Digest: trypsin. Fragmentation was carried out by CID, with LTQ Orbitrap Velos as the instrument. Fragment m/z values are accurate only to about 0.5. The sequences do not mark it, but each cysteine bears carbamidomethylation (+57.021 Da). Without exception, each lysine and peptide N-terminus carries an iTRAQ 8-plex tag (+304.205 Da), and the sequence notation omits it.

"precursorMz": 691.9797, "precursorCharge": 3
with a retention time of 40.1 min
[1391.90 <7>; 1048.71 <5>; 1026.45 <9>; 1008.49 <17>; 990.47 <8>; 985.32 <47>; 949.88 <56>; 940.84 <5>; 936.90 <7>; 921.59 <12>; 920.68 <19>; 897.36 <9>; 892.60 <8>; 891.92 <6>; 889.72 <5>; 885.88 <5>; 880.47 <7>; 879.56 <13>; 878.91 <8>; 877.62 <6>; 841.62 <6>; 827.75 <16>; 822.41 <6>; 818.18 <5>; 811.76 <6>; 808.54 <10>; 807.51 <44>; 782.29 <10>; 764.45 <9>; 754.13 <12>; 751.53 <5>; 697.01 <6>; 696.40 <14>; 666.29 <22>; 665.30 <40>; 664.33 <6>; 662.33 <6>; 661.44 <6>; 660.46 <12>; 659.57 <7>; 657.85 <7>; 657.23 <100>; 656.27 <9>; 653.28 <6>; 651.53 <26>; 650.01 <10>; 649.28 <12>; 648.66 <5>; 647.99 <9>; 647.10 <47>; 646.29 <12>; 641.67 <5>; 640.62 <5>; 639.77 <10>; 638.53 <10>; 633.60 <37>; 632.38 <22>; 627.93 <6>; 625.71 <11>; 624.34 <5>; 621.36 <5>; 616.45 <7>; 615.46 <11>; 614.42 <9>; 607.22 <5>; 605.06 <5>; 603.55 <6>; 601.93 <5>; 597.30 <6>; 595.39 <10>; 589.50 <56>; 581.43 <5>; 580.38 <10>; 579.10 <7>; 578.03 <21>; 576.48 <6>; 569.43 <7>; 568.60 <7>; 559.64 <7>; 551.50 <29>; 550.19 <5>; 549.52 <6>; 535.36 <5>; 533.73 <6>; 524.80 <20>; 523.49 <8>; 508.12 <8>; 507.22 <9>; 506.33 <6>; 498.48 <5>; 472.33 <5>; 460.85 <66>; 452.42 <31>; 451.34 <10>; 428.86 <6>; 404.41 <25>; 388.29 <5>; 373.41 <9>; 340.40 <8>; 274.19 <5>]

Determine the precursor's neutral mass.
2072.917 Da, found by subtracting 1.00728 from the m/z and multiplying the difference by 3.

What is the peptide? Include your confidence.
M[Oxidation]VQQLQEDVDM[Oxidation]EDAS, very high

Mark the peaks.
274.19 y3-H2O; 452.42 b1; 460.85 b5++; 523.49 a2; 551.50 b2; 580.38 b7-H2O++; 589.50 b7++; 647.10 b8++; 651.53 a3; 665.30 y6-H2O; 666.29 y6-H2O isotope; 696.40 b9++; 754.13 b10++; 764.45 y7-H2O; 782.29 y7; 807.51 b4; 808.54 b4 isotope; 827.75 b11++; 897.36 y8; 920.68 b5; 921.59 b5 isotope; 949.88 b13++; 985.32 b14++; 1008.49 y9-H2O; 1026.45 y9; 1048.71 b6; 1391.90 b9

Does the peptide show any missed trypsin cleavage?
Missed cleavages: none.

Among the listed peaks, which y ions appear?
y7, y8 and y9.

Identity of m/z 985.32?
The annotation at m/z 985.32 is b14++, which stands for the first 14 residues (MVQQLQEDVDMEDA), charge 2+.